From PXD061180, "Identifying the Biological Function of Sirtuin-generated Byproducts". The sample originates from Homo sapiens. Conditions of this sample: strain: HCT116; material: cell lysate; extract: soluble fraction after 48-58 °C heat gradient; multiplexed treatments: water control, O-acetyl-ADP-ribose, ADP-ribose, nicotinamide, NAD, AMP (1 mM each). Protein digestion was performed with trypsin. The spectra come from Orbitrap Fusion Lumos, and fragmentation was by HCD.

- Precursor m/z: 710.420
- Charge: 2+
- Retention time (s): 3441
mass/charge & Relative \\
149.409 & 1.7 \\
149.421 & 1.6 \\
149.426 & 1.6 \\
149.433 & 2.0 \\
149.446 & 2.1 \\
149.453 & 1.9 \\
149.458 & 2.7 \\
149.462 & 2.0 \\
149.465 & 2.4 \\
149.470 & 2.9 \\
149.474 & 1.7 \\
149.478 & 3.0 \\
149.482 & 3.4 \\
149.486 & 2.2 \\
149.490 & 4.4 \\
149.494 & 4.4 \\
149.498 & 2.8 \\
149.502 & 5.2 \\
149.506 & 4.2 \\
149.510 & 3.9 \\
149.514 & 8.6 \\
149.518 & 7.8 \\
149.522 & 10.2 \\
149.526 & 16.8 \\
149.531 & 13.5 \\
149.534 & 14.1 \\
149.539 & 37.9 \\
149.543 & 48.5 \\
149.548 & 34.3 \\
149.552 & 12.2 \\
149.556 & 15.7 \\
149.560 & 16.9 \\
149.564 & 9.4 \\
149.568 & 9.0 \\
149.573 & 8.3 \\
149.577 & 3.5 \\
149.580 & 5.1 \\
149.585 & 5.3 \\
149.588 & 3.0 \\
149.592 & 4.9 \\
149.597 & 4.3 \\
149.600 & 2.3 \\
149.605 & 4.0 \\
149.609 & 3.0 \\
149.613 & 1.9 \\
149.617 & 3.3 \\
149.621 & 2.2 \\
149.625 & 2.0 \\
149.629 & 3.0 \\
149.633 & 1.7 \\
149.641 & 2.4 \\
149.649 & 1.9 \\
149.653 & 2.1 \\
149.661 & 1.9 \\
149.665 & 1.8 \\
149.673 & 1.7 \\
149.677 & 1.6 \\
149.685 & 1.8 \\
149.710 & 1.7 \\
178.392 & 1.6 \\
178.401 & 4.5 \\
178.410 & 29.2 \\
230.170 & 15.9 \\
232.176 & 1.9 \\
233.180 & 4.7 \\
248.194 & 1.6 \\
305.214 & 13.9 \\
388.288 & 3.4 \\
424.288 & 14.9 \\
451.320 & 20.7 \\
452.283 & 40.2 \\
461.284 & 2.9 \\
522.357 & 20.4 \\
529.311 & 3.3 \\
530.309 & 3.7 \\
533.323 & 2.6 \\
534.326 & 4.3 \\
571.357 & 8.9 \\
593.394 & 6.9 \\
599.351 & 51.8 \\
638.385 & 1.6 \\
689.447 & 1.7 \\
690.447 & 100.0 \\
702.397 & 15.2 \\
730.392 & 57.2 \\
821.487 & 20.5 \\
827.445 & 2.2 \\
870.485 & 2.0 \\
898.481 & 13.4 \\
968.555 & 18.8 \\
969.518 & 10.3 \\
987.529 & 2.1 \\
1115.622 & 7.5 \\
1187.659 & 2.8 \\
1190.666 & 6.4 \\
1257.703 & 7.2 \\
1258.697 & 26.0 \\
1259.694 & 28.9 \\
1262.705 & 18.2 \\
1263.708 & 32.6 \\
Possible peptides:
  [TMTpro]-FFMPAAK[TMTpro]: secure
Modifications: a TMTpro tag on the N-terminus and a TMTpro tag on K7
Chemical formula: C56[13C]14H108N10[15N]4O14S
Calculated mass: 1418.8241 Da
Cleavages seen: 6 of 6
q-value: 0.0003
Organism: Homo sapiens
Residues whose order the peaks leave open: none
Peaks accounted for:
y(1) 451.320
y(2) 522.357
y(3) 593.394
y(4) 690.447
y(5) 821.487
y(6) 968.555
b(1) 452.283
b(2) 599.351
b(3) 730.392
b(4) 827.445
b(5) 898.481
b(6) 969.518
a(1) 424.288
a(2) 571.357
a(3) 702.397
a(5) 870.485
intact tag 305.214